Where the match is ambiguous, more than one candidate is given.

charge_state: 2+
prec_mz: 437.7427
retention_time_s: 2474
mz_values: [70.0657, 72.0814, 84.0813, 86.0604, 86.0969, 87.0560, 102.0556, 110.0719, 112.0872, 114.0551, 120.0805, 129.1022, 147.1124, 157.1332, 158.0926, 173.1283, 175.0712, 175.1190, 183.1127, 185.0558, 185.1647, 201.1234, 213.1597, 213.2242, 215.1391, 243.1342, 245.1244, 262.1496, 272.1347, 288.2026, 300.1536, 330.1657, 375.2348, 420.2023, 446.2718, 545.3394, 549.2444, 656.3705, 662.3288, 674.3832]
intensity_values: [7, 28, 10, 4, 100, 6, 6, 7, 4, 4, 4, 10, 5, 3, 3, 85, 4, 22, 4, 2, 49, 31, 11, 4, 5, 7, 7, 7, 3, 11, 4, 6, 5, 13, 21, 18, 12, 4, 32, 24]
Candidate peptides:
1) VILEMNR - very likely, 95%
Modified residues: none; Elemental formula: C37H67N11O11S; Precursor error: -3.9 ppm; Bond coverage: 4 of 6; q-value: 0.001; Precursor neutral mass: 873.471 Da; Order taken from the database: V1-I2, M5-N6
Identified fragments: {"86.0969": "imm. L/I", "185.1647": "a(2)", "662.3288": "y(5)", "72.0814": "imm. V", "175.1190": "y(1)", "420.2023": "y(3)", "549.2444": "y(4)", "213.1597": "b(2)", "243.1342": "internal LE", "102.0556": "imm. E", "87.0560": "imm. N", "215.1391": "internal LE-28", "112.0872": "imm. R-17", "158.0926": "y(1)-17", "272.1347": "y(2)-17"}

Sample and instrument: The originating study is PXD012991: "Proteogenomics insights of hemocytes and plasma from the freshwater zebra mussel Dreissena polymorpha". The sample comes from Dreissena polymorpha. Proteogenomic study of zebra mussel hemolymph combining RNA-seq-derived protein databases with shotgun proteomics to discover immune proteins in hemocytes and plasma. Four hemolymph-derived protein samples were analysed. The peptides result from digestion with trypsin. Mass spectrometer: Q Exactive.